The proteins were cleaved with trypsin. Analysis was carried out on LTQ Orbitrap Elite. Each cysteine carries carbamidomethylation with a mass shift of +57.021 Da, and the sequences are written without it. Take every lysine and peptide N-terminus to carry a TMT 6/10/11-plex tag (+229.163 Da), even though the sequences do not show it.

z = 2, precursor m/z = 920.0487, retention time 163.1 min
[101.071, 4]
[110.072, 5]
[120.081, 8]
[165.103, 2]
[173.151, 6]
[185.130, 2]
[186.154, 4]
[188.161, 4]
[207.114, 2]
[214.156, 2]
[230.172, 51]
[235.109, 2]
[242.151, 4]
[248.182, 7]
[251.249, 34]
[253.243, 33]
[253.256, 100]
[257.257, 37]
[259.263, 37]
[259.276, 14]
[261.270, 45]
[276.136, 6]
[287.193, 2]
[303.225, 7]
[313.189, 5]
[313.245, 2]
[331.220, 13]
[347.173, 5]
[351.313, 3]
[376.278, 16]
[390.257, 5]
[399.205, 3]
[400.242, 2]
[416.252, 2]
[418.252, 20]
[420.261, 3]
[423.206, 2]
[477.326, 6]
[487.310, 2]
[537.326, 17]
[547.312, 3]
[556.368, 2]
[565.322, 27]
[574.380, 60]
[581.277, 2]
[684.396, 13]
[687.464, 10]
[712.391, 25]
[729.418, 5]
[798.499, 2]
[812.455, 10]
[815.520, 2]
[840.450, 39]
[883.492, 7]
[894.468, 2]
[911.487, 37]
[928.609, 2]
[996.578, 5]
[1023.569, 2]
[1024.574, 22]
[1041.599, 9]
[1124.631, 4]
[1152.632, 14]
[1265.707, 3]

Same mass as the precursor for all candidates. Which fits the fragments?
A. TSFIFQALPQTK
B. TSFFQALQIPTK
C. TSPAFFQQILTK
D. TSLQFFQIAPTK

Which one? B, TSFFQALQIPTK. Match counts for b and y ions: 7 for A, 15 for B, 4 for C and 6 for D.

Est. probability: 99%
Annotated peaks:
376.278 y1+
477.326 y2+
574.380 y3+
687.464 y4+
815.520 y5+
928.609 y6+
331.220 b1+
418.252 b2+
565.322 b3+
712.391 b4+
840.450 b5+
911.487 b6+
1024.574 b7+
1152.632 b8+
1265.707 b9+
556.368 y3-H2O+
798.499 y5-NH3+
400.242 b2-H2O+
547.312 b3-H2O+
894.468 b6-NH3+
303.225 a1+
390.257 a2+
537.326 a3+
684.396 a4+
812.455 a5+
883.492 a6+
996.578 a7+
1124.631 a8+
185.130 int AL
207.114 int SF-CO
214.156 int LQ-CO
235.109 int SF
242.151 int LQ
276.136 int FQ
313.189 int QAL
347.173 int FQA
423.206 int FFQ
101.071 immonium Q
120.081 immonium F
230.172 tag ion